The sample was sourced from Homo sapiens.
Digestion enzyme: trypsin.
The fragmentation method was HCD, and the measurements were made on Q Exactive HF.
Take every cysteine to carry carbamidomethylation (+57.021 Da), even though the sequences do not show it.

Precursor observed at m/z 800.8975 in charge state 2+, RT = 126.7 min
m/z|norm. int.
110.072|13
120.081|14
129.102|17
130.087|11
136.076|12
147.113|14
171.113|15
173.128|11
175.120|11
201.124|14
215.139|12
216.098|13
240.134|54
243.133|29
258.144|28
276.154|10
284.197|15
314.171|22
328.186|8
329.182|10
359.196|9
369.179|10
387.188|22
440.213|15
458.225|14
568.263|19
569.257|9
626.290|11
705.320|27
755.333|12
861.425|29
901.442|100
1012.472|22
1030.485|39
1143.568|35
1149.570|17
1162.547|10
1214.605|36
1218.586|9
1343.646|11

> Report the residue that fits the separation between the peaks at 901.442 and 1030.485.
Difference 129.043, in line with glutamate (E) (residue mass 129.043).

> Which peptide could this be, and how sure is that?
{"GSLEALEPVHYEEK": "very strong"}

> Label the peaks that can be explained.
110.072: immonium H, 129.102: y_1-H2O, 130.087: y_1-NH3, 136.076: immonium Y, 147.113: y_1, 173.128: internal SL-CO, 201.124: internal SL, 215.139: internal LE-CO, 240.134: b_3-H2O, 243.133: internal LE, 258.144: b_3, 276.154: y_2, 314.171: internal LEA, 359.196: a_4, 369.179: b_4-H2O, 387.188: b_4, 440.213: b_5-H2O, 458.225: b_5, 568.263: y_4, 626.290: internal PVHYE, 705.320: y_5, 755.333: internal PVHYEE, 901.442: y_7, 1012.472: y_8-H2O, 1030.485: y_8, 1143.568: y_9, 1214.605: y_10, 1343.646: y_11